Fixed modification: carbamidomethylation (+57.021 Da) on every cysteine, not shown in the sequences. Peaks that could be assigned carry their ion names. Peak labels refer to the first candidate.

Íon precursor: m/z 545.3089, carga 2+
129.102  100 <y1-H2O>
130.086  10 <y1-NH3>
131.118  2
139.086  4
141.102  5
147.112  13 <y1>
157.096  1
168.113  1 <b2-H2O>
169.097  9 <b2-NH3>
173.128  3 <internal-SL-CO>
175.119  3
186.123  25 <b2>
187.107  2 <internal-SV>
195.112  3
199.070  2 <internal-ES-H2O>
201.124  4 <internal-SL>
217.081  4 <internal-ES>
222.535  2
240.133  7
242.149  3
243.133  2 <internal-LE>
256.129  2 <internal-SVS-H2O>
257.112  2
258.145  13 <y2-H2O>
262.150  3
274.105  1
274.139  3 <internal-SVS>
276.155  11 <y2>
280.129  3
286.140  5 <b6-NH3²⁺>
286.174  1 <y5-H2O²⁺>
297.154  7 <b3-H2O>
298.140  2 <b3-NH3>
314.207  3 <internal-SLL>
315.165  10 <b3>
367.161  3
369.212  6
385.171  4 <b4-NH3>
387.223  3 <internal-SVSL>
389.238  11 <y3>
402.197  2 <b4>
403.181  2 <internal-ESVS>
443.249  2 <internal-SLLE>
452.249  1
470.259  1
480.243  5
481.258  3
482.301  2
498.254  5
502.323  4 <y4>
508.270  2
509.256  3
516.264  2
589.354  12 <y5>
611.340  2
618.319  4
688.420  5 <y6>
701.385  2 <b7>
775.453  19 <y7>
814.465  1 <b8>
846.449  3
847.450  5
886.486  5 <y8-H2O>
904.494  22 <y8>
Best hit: GKESVSLLEK [firm, 99%]
Mods: none; Formula: C47H84N12O17; Monoisotopic mass: 1088.6077 Da; Precursor error: -4.1 ppm; Bond coverage: 8 of 9; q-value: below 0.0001; Observed mass: 1088.603 Da

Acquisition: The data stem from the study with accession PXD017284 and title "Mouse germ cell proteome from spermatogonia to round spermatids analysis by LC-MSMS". The biological source of the sample is Mus musculus. Recorded for this sample: material: male germ cells; fraction: fraction 1. Digestion protease: trypsin. Instrument and fragmentation method: Q Exactive HF, HCD.